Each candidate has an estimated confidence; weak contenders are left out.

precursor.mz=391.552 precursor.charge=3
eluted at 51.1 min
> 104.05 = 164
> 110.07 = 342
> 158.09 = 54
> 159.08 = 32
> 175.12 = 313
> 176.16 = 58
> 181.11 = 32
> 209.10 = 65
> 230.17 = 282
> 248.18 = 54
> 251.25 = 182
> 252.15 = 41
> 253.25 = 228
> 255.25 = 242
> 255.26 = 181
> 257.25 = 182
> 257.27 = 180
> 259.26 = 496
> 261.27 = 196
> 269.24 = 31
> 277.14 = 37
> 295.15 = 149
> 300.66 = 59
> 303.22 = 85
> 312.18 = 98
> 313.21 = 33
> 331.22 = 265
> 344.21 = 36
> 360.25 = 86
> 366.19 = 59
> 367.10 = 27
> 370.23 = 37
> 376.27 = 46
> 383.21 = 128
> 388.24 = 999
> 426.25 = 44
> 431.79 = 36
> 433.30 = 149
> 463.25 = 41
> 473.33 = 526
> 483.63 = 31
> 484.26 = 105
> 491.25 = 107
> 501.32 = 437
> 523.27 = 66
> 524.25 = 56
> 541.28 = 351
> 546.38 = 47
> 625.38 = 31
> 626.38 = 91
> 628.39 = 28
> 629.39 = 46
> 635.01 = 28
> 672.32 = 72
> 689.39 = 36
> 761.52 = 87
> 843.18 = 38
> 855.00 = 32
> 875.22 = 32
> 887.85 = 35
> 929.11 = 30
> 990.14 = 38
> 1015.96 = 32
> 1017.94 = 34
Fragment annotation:
175.12: y1 +R
312.18: y2 +H
383.21: y3 +A
484.26: y4 +T
541.28: y5 +G
672.32: y6 +M
331.22: b1 +[TMT6plex]-T
388.24: b2 +G
501.32: b3 +I
689.39: b5 +MG
158.09: y1-NH3
295.15: y2-NH3
366.19: y3-NH3
523.27: y5-H2O
524.25: y5-NH3
370.23: b2-H2O
303.22: a1
360.25: a2
473.33: a3
159.08: int. GT
181.11: int. AH-CO
209.10: int. AH
104.05: imm. M
110.07: imm. H
230.17: cleaved tag
Proposed peptides:
  [TMT6plex]-TGIMGTAHR | 99%
Mods: a TMT 6/10/11-plex tag on the N-terminus
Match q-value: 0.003
Observed mass: 1171.634 Da
Specificity: one end was not made by the enzyme
Order not fixed by the main ion series: none

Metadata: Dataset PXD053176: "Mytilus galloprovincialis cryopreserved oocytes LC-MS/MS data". Sample organism: Mytilus galloprovincialis. The study tests how two cryoprotectants, dimethyl sulfoxide and ethylene glycol, affect Mediterranean mussel oocytes, either alone with flash freezing or followed by monitored slow freezing, against seawater controls. Oocytes from four females were split into five treatments. The 20 samples were TMT-labelled and pooled, so each run holds a mix of conditions. Sample details: material: oocytes; multiplexed conditions: seawater control, DMSO 1.5 M, ethylene glycol 1.5 M, each cryoprotectant with flash freezing or monitored slow freezing; fraction: 6. Protease used: trypsin. MS instrument: LTQ Orbitrap Elite.